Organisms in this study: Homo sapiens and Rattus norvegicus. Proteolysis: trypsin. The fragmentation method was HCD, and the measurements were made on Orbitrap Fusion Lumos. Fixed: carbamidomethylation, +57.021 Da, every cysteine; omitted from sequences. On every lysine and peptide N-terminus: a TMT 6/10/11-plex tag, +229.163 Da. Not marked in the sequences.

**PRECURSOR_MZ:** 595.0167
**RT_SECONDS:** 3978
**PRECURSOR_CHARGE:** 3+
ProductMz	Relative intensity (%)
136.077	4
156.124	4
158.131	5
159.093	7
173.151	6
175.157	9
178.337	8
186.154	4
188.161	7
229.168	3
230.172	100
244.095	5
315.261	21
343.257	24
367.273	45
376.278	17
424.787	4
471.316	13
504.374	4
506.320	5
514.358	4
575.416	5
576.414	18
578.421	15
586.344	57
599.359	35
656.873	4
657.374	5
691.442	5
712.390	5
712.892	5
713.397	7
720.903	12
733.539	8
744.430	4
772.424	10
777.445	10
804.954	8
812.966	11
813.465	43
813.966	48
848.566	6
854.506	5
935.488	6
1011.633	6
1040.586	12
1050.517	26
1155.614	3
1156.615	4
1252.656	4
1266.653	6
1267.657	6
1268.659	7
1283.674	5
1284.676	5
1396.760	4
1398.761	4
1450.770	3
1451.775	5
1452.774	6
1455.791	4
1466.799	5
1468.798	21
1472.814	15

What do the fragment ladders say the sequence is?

Converting the precursor at m/z 595.0167 (3+) to neutral mass gives 1782.028 Da.

y ladder as read from the C-terminus, with water plus a proton (19.018) as the base:
y1 376.278: +357.260 = K(+229.16)
y2 733.539: +357.261 = K(+229.16)
y3 848.566: +115.027 = D
y4 1011.633: +163.067 = Y
MH+ minus the last y ion: 771.40 = a gap of unknown composition

The b-ion series, read from the N-terminus, with a start of 1.007 (one proton):
b1 343.257: +342.250 = L/I with the terminal +229.16
b2 471.316: +128.059 = Q
b3 586.344: +115.028 = D
b4 772.424: +186.080 = W
b5 935.488: +163.064 = Y
b6 1050.517: +115.029 = D
Step from the final b ion to the whole peptide (MH+ - H2O): 714.51 = maybe K(+229.16) + K(+229.16)

Match: IQDWYDKK, calculated mass 1782.028 Da. Telling L from I takes more than these masses.

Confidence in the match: 0.99
What each peak is: imm(Y) at 136.077 | imm(W) at 159.093 | whole tag at 230.172 | internal QD at 244.095 | a1 at 315.261 | b1 at 343.257 | y2²⁺ at 367.273 | y1 at 376.278 | y3²⁺ at 424.787 | b2 at 471.316 | y4²⁺ at 506.320 | b3 at 586.344 | y5²⁺ at 599.359 | y6²⁺ at 656.873 | y6²⁺+i at 657.374 | y7-NH3²⁺ at 712.390 | y7-NH3²⁺+i at 712.892 | y7-NH3²⁺+2i at 713.397 | y7²⁺ at 720.903 | y2 at 733.539 | a4 at 744.430 | b4 at 772.424 | y3 at 848.566 | b5 at 935.488 | y4 at 1011.633 | b6 at 1050.517